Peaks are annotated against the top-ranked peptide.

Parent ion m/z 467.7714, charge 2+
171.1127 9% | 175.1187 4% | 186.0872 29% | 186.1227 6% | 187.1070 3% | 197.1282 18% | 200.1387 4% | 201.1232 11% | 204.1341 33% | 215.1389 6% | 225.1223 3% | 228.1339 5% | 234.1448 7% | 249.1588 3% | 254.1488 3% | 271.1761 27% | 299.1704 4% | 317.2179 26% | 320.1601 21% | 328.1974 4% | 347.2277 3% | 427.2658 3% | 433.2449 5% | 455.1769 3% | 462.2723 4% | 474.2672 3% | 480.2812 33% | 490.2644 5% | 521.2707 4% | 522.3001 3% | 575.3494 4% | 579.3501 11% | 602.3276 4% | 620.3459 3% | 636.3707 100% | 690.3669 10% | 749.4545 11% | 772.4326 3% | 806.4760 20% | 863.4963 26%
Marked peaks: 204.1341 is y2 +GK, 317.2179 is y3 +L, 480.2812 is y4 +Y, 579.3501 is y5 +V, 636.3707 is y6 +G, 749.4545 is y7 +L, 806.4760 is y8 +G, 863.4963 is y9 +G, 186.0872 is b3 +AGG, 299.1704 is b4 +L, 186.1227 is y2-H2O, 187.1070 is y2-NH3, 462.2723 is y4-H2O, 271.1761 is a4, 171.1127 is int. GL, 228.1339 is int. GGL, 320.1601 is int. GVY, 433.2449 is int. LGVY
Call: AGGLGVYLGK
Confidence: 99%
Monoisotopic mass: 933.5284 Da
Share of listed intensity explained: 77%
Bonds covered: 8 of 9
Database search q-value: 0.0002
From protein: Ribonucleoside-diphosphate reductase subunit alpha (nrdA, O66503)
Cleavage: one end was not made by the enzyme
Residues the ladder does not order: G9-K10

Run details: Organism of origin: Aquifex aeolicus. The sample: strain: VF5; material: cells; medium: SME mineral medium with thiosulfate under H2/CO2; time: late exponential phase; extract: total protein extract (5% SDS), S-Trap digestion. Enzymatic digestion was performed using trypsin. The spectra come from Q Exactive, and fragmentation was by HCD.